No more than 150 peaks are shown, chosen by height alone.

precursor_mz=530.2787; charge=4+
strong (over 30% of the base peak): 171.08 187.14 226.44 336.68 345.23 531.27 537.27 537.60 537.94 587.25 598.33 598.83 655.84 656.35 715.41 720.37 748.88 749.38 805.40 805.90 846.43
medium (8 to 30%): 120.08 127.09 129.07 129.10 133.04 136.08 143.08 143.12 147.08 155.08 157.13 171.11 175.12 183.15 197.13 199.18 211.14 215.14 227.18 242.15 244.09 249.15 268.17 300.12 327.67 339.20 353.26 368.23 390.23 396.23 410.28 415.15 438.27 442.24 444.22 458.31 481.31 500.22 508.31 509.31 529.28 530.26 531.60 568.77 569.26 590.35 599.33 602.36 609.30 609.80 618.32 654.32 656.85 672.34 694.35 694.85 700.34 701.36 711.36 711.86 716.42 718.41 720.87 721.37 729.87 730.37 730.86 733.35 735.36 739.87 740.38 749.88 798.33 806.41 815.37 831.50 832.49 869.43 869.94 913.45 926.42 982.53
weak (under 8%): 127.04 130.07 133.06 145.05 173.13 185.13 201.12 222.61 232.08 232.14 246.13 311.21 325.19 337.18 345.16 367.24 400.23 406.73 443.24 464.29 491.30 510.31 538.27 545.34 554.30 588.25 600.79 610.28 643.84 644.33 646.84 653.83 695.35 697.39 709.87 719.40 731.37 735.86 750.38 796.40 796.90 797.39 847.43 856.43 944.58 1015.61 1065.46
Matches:
- LGPLGAP[Oxidation]GEDGRP[Oxidation]GPP[Oxidation]GSIGIR 70%
Identified fragments: y1 at 175.12; y3 at 345.23; y4 at 458.31; y5 at 545.34; y6 at 602.36; y7 at 715.41; y8++ at 406.73; y10 at 982.53; y12++ at 598.33; y13++ at 655.84; y14++ at 720.37; y15++ at 748.88; y16++ at 805.40; y16+++ at 537.27; y18++ at 869.43; b2 at 171.11; b3 at 268.17; b5 at 438.27; b6 at 509.31; b14++ at 653.83; y13-H2O++ at 646.84; y14-H2O++ at 711.36; y15-H2O++ at 739.87; y16-H2O++ at 796.40; b6-H2O at 491.30; a2 at 143.12; a5 at 410.28; a6 at 481.31; internal-LGA at 242.15; internal-P[Oxidation]GE at 300.12; internal-GPLG at 325.19; internal-PLGA at 339.20; internal-P[Oxidation]GED at 415.15; b6 M+1 at 510.31; y16+++ M+1 at 537.60; y16+++ M+2 at 537.94; y16+++ M+3 at 538.27; y12++ M+1 at 598.83; y12++ M+2 at 599.33; b14++ M+1 at 654.32; y13++ M+1 at 656.35; y13++ M+2 at 656.85; y14-H2O++ M+1 at 711.86; y14++ M+1 at 720.87; y14++ M+2 at 721.37; y15-H2O++ M+1 at 740.38; y15++ M+1 at 749.38; y15++ M+2 at 749.88; y15++ M+3 at 750.38; y16-H2O++ M+1 at 796.90; y16-H2O++ M+2 at 797.39; y16++ M+1 at 805.90; y16++ M+2 at 806.41; y18++ M+1 at 869.94

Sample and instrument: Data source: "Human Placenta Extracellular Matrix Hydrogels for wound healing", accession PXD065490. The analysed material came from Homo sapiens. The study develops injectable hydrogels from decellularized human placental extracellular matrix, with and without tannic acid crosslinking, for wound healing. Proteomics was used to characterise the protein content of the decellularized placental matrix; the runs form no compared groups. Digest: trypsin. Measured on Orbitrap Exploris 480.